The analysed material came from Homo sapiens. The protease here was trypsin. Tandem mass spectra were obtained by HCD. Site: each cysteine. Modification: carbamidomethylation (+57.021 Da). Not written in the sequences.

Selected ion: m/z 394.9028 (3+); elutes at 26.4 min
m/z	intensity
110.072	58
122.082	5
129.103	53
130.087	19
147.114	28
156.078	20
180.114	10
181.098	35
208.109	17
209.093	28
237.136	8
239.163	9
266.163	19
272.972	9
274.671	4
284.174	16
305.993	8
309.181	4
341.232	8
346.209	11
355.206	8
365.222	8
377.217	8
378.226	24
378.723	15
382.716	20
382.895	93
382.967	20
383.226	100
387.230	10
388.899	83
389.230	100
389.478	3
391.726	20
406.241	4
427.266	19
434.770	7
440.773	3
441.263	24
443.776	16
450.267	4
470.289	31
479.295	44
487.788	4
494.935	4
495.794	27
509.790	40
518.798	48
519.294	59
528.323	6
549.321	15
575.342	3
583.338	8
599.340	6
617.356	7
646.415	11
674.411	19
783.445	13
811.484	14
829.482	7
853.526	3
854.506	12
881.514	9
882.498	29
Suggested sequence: QPALRPHVHK, 99%
Chemical formula: C53H87N19O12
Error: +7.1 ppm
Share of listed intensity explained: 57%
Bond coverage: 6 of 9
Neutral mass: 1181.687 Da
Residues whose order the peaks leave open: Q1-P2, P6-V8
Peak assignments:
| m/z | ion |
|---|---|
| 147.114 | y(1)+ |
| 284.174 | y(2)+ |
| 617.356 | y(5)+ |
| 309.181 | y(5)++ |
| 387.230 | y(6)++ |
| 443.776 | y(7)++ |
| 479.295 | y(8)++ |
| 450.267 | b(8)++ |
| 518.798 | b(9)++ |
| 129.103 | y(1)-H2O+ |
| 130.087 | y(1)-NH3+ |
| 266.163 | y(2)-H2O+ |
| 378.723 | y(6)-NH3++ |
| 208.109 | b(2)-H2O+ |
| 209.093 | b(2)-NH3+ |
| 549.321 | b(5)-NH3+ |
| 274.671 | b(5)-H2O++ |
| 391.726 | b(7)-H2O++ |
| 881.514 | b(8)-H2O+ |
| 882.498 | b(8)-NH3+ |
| 441.263 | b(8)-H2O++ |
| 509.790 | b(9)-H2O++ |
| 388.899 | p-H2O+++ |
| 389.230 | p-NH3+++ |
| 237.136 | int HV |
| 341.232 | int ALR |
| 110.072 | immonium H |
| 519.294 | b(9)++ isotope |